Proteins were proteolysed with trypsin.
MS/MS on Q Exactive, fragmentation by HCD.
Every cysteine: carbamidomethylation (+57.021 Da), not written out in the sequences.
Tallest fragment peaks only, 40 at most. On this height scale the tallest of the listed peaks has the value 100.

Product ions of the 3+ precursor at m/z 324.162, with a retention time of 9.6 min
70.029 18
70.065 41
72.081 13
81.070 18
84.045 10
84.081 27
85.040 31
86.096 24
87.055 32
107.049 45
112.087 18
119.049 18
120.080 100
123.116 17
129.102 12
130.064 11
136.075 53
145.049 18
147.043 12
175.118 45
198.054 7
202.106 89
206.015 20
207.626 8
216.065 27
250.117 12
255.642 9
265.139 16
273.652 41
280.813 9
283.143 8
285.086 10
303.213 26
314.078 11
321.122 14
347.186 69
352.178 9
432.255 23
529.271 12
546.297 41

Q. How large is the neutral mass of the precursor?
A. Take the m/z, subtract 1.00728, multiply what remains by 3, and you get 969.464 Da.

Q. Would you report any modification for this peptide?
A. Negative.

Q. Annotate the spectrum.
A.
m/z 175.12: y1 +R
m/z 303.21: y2 +K
m/z 432.26: y3 +E
m/z 546.30: y4 +N
m/z 273.65: y4^2
m/z 347.19: y5^2 +F
m/z 207.63: y3-H2O^2
m/z 529.27: y4-NH3
m/z 265.14: y4-NH3^2
m/z 87.06: a1
m/z 250.12: a2
m/z 84.05: immonium E-H2O
m/z 84.08: immonium K-NH3
m/z 112.09: immonium R-NH3
m/z 120.08: immonium F
m/z 136.08: immonium Y

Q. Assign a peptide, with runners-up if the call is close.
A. NYFNEKR
ID confidence: 99%
Other contenders: none found

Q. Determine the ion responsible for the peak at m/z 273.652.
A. m/z 273.652 is y4^2: the last 4 residues (NEKR), charge 2+.

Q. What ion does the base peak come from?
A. At m/z 120.080: immonium F, corresponding to the immonium ion of phenylalanine.

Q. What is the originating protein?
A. Small ribosomal subunit protein mS31 (Mrps31, Q61733), residues 367 to 373.